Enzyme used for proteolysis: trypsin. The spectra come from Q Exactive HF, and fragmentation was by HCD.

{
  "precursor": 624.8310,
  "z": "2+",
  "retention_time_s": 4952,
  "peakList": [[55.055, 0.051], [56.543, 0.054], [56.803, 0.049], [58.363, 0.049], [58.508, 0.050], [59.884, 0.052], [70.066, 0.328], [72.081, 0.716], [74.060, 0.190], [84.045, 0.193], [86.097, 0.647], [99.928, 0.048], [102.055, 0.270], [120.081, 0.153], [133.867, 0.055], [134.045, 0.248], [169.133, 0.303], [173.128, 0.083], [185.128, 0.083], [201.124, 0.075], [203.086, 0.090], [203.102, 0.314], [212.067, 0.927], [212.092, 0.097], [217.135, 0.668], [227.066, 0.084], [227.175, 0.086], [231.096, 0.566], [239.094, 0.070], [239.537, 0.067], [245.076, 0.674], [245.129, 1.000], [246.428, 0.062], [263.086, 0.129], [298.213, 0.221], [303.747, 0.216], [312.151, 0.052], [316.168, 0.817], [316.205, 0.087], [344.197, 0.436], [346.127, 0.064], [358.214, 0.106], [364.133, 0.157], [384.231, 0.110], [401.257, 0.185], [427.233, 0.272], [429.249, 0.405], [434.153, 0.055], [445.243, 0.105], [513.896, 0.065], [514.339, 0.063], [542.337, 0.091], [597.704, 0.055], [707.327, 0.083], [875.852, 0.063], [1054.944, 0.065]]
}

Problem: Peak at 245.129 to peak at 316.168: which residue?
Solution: They sit 71.039 apart, and that matches alanine (A) (residue mass 71.037).

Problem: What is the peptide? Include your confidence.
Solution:
  IMALLPFVTED (prob. 99%)

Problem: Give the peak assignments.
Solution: imm. P 70.066 | imm. V 72.081 | imm. T 74.060 | imm. E-18 84.045 | imm. L/I 86.097 | imm. E 102.055 | imm. F 120.081 | y1 134.045 | int. VT-28 173.128 | int. AL 185.128 | int. VT 201.124 | int. MA 203.086 | int. TE-28 203.102 | a2 217.135 | int. LL 227.175 | int. TE 231.096 | y2-18 245.076 | b2 245.129 | y2 263.086 | int. ALL 298.213 | b3 316.168 | int. PFV 344.197 | y3-18 346.127 | int. LPF 358.214 | y3 364.133 | a4 401.257 | b4 429.249 | int. PFVT 445.243 | a5 514.339 | b5 542.337 | y6 707.327